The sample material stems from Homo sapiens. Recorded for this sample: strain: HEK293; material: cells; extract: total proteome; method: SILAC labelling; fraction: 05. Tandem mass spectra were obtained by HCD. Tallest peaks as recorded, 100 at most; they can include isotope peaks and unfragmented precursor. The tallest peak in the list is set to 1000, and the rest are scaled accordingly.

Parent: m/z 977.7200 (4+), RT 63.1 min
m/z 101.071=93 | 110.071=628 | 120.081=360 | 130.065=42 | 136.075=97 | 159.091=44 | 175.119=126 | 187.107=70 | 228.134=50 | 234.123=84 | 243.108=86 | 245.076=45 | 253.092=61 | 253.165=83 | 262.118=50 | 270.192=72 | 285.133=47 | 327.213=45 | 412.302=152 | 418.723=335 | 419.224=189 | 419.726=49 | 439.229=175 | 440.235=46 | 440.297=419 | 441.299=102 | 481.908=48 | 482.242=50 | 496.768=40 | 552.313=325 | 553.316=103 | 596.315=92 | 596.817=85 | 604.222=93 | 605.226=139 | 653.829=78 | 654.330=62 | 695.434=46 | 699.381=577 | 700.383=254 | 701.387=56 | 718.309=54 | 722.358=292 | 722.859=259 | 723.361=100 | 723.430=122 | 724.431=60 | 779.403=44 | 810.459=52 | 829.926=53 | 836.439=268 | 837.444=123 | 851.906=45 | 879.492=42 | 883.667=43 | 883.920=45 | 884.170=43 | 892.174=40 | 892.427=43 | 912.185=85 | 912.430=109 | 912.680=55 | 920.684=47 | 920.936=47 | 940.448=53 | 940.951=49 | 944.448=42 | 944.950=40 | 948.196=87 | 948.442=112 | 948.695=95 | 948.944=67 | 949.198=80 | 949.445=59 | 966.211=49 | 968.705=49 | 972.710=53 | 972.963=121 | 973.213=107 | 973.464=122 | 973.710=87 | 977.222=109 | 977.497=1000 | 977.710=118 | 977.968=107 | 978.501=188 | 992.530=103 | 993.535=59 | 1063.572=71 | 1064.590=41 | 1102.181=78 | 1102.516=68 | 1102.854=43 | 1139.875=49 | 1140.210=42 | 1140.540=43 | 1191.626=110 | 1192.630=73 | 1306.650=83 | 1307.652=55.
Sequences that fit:
- RGLPWSC(cam)SVEDVQNFLSDC(cam)TIHDGAAGVHFIYTR - fairly confident
PTMs: carbamidomethylation on C7 and carbamidomethylation on C19 | Molecular formula: C171H255N49O53S2 | Calculated mass: 3906.8206 Da | Precursor mass error: +7.7 ppm | Explained intensity: 58% | Bonds covered: 11 of 33 | From protein: Heterogeneous nuclear ribonucleoprotein F (HNRNPF, P52597) | Residues: 16-49 | Protein's organism: Homo sapiens | Order not fixed by the main ion series: R1-L3, P4-I21, G24-A25, G27-V28, Y32-T33
Matched peaks: 101.071 [Q immonium], 110.071 [H immonium], 120.081 [F immonium], 136.075 [Y immonium], 159.091 [W immonium], 175.119 [y1], 187.107 [int. SV], 228.134 [int. VQ], 234.123 [int. NF-CO], 243.108 [int. QN], 245.076 [int. ED], 253.092 [int. HD], 262.118 [int. NF], 285.133 [int. HF], 327.213 [b3], 418.723 [y6++], 419.224 [y6++ 13C], 419.726 [y6++ 13C2], 439.229 [y3], 440.235 [y3 13C], 481.908 [y13+++], 482.242 [y13+++ 13C], 496.768 [y8++], 552.313 [y4], 553.316 [y4 13C], 596.315 [y11++], 596.817 [y11++ 13C], 653.829 [y12++], 654.330 [y12++ 13C], 699.381 [y5], 700.383 [y5 13C], 701.387 [y5 13C2], 722.358 [y13++], 722.859 [y13++ 13C], 723.361 [y13++ 13C2], 836.439 [y6], 837.444 [y6 13C], 973.213 [p-H2O++++], 973.464 [p-H2O++++ 13C], 973.710 [p-H2O++++ 13C2], 977.710 [p++++], 977.968 [p++++ 13C], 992.530 [y8], 993.535 [y8 13C], 1063.572 [y9], 1191.626 [y11], 1192.630 [y11 13C], 1306.650 [y12], 1307.652 [y12 13C]